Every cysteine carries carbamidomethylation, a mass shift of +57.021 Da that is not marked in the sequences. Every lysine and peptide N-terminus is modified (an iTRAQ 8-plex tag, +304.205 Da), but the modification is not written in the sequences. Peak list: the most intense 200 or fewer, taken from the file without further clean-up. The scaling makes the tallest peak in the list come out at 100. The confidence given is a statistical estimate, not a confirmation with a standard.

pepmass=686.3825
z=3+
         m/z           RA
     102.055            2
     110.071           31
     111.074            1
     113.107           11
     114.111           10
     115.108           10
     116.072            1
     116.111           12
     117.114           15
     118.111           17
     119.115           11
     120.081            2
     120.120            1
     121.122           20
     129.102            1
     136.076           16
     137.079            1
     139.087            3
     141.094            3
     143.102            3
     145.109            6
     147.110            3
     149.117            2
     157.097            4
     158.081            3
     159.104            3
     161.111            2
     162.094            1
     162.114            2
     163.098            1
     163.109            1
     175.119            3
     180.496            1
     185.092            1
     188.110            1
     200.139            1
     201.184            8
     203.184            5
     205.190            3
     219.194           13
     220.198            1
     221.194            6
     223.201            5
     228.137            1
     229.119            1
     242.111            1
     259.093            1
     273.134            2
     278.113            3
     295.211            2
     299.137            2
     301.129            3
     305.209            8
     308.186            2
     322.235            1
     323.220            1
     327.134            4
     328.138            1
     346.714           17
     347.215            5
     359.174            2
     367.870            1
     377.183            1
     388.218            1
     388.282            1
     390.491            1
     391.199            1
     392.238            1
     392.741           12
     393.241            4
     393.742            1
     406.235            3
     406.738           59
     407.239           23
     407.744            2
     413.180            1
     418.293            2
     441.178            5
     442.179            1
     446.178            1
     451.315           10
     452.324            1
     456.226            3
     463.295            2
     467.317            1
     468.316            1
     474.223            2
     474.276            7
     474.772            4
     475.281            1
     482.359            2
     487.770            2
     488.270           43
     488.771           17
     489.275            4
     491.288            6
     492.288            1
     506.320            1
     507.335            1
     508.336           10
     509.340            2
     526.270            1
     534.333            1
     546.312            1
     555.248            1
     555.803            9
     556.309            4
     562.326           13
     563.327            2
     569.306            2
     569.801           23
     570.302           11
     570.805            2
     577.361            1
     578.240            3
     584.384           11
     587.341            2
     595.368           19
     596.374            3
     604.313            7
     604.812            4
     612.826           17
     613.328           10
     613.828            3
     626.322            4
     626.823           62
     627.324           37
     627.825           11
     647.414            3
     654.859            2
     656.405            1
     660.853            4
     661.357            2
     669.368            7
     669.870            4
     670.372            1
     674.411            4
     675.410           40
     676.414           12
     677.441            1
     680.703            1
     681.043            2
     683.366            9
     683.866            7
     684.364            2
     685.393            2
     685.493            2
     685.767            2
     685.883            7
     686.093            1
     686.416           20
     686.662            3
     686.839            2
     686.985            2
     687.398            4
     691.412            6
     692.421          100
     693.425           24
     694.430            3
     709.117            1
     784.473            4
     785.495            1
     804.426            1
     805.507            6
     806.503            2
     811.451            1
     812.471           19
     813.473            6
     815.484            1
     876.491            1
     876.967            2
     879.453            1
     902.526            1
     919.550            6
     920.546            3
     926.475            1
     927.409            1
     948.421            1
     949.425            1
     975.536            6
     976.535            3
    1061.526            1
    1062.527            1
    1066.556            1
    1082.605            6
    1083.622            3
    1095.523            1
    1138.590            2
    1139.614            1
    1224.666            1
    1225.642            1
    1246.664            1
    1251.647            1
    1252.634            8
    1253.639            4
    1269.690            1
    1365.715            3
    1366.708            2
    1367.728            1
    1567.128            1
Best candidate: WALHYYNIPSGK (confident)
PTMs: only the fixed ones
Chemical formula: C84[13C]14H145N23[15N]2O23
Calculated mass: 2056.1356 Da
Precursor error: -4.8 ppm
Explained intensity: 72%
Bonds covered: 11 of 11
Protein match: Aminoacyl-transfer RNA synthetases class-II family profile domain-containing protein (PHATRDRAFT_44902, B7FW24)
Position in protein: 106-117
Neutral mass: 2056.126 Da
Residues the ladder does not order: none
Annotation: 110.071 imm. H, 111.074 imm. H iso1, 113.107 reporter ion, 114.111 reporter ion, 115.108 reporter ion, 116.111 reporter ion, 117.114 reporter ion, 118.111 reporter ion, 119.115 reporter ion, 120.120 reporter ion, 121.122 reporter ion, 136.076 imm. Y, 137.079 imm. Y iso1, 157.097 PS-CO internal, 185.092 PS internal, 242.111 PSG internal, 273.134 HY-CO internal, 278.113 YN internal, 299.137 YY-CO internal, 301.129 HY internal, 305.209 intact tag, 327.134 YY internal, 328.138 YY internal iso1, 346.714 y4²⁺, 347.215 y4²⁺ iso1, 391.199 YNI internal, 406.738 b4²⁺, 407.239 b4²⁺ iso1, 407.744 b4²⁺ iso2, 441.178 YYN internal, 442.179 YYN internal iso1, 451.315 y1, 463.295 a1, 488.270 b5²⁺, 488.771 b5²⁺ iso1, 489.275 b5²⁺ iso2, 491.288 b1, 492.288 b1 iso1, 508.336 y2, 509.340 y2 iso1, 534.333 a2, 562.326 b2, 563.327 b2 iso1, 569.801 b6²⁺, 570.302 b6²⁺ iso1, 570.805 b6²⁺ iso2, 577.361 y3-H2O, 595.368 y3, 596.374 y3 iso1, 626.823 b7²⁺, 627.324 b7²⁺ iso1, 627.825 b7²⁺ iso2, 647.414 a3, 674.411 y4-H2O, 675.410 b3, 676.414 b3 iso1, 680.703 p-NH3³⁺, 681.043 p-NH3³⁺ iso1, 683.366 b8²⁺, 683.866 b8²⁺ iso1, 684.364 b8²⁺ iso2, 692.421 y4, 693.425 y4 iso1, 694.430 y4 iso2, 784.473 a4, 805.507 y5, 806.503 y5 iso1, 812.471 b4, 813.473 b4 iso1, 902.526 y6-NH3, 919.550 y6, 920.546 y6 iso1, 975.536 b5, 976.535 b5 iso1, 1082.605 y7, 1138.590 b6, 1252.634 b7, 1253.639 b7 iso1, 1365.715 b8, 1366.708 b8 iso1

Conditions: The specimen is from Phaeodactylum tricornutum. The enzyme used for digestion was trypsin. The mass spectrometer used for acquisition was LTQ Orbitrap Velos.